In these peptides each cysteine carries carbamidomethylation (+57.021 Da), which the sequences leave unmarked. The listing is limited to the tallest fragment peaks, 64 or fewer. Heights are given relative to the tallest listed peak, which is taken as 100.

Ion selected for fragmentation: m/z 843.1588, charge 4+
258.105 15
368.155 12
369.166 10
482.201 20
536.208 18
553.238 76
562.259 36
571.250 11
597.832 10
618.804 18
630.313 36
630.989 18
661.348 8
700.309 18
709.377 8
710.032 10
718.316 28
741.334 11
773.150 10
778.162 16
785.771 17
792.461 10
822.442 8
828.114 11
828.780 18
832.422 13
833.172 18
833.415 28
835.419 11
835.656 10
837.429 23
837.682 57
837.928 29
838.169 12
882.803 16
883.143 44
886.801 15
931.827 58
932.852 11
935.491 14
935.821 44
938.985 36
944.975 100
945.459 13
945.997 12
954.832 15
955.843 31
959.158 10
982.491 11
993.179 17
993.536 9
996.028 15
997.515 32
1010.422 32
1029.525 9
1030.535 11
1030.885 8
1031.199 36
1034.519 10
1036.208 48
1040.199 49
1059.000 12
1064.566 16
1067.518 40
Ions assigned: 792.461 [y7], 661.348 [y11^2], 944.975 [y16^2], 630.313 [y16^3], 1067.518 [y18^2], 258.105 [b2], 571.250 [b5], 718.316 [b6], 1010.422 [b8], 1059.000 [y18-NH3^2], 368.155 [b3-H2O], 482.201 [b4-H2O], 553.238 [b5-H2O], 700.309 [b6-H2O]
ID: EQQNAFYEILNMPNLNEEQ[+0.9840]RN[+0.9840]GFIQSLK
Conf.: 30%
Other candidates: EQQNAFYEILNMPNLNEEQRN[+0.9840]GFIQ[+0.9840]SLK (confidence 20%); EQQNAFYEILNMPN[+0.9840]LNEEQRN[+0.9840]GFIQSLK (confidence 15%); EQQNAFYEILNMPNLN[+0.9840]EEQRN[+0.9840]GFIQSLK (confidence 10%)
Localization is not certain.

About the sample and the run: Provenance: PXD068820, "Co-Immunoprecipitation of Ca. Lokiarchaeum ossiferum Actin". Sample organism: Candidatus Lokiarchaeum ossiferum. The sample: material: formaldehyde-crosslinked cell lysate; treatment: anti-Lokiactin antibody pull-down; extract: immunoprecipitation, on-bead digest. Protease for the digest: trypsin. The mass spectrometer used for acquisition was timsTOF HT.